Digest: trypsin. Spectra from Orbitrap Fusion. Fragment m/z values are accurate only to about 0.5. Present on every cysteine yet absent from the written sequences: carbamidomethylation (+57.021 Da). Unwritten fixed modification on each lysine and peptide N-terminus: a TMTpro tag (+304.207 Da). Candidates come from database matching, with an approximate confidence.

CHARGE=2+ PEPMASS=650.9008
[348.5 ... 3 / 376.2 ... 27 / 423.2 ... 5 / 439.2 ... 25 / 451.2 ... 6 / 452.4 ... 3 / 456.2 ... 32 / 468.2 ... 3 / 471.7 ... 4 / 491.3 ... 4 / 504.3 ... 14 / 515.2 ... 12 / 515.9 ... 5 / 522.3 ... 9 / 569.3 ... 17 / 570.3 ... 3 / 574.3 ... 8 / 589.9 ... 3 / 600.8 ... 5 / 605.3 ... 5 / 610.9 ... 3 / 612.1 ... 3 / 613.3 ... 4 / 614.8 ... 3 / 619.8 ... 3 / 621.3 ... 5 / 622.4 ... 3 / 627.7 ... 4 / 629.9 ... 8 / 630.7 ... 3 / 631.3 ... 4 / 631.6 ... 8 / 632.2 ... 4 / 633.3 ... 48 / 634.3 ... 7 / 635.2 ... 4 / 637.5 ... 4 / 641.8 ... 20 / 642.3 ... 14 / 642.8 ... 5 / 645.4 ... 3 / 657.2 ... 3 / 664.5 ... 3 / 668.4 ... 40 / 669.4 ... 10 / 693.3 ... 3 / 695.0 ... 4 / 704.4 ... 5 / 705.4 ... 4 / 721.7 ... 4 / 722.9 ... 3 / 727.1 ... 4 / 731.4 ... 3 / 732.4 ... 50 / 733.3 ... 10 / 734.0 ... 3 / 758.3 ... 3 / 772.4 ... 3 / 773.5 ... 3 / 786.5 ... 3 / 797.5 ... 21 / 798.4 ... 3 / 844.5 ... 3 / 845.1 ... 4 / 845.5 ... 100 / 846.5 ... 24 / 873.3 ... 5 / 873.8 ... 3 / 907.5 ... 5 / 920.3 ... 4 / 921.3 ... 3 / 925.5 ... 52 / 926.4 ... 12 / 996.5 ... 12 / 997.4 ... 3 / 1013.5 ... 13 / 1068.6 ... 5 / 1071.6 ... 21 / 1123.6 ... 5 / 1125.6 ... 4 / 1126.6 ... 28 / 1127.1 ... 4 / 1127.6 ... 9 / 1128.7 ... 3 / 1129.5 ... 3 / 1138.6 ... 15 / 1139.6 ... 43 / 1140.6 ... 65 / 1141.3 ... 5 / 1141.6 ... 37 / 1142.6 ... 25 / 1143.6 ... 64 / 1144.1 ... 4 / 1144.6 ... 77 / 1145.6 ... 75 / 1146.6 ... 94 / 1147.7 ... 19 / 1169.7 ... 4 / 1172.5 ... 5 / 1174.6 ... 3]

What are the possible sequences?
AQEVLPAIR
How sure: 99%

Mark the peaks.
ion	m/z
b5	845.5
y8	925.5
b4	732.4
b3	633.3
y6	668.4
y4	456.2
b8	1126.6
b1	376.2
y4-17	439.2
b5 isotope	846.5
y7	797.5
p-18^2+	641.8
y5	569.3
b2	504.3
b7	1013.5
b7-17	996.5
y8 isotope	926.4
y6 isotope	669.4
b4 isotope	733.3
b3 isotope	634.3
y8-18	907.5
a3	605.3
a4	704.4
y5 isotope	570.3
y7 isotope	798.4
b7-17 isotope	997.4

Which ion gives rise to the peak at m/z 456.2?
The peak at m/z 456.2 belongs to y4, i.e. the last 4 residues (PAIR), charge 1+.

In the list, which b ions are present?
b1, b2, b3, b4, b5, b7 and b8.

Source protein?
Sulfhydryl oxidase (QSOX1, H9YYW9), residues 432 to 440; the same sequence is also encoded elsewhere (other genes: 1).

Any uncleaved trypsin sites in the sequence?
Missed sites: 0.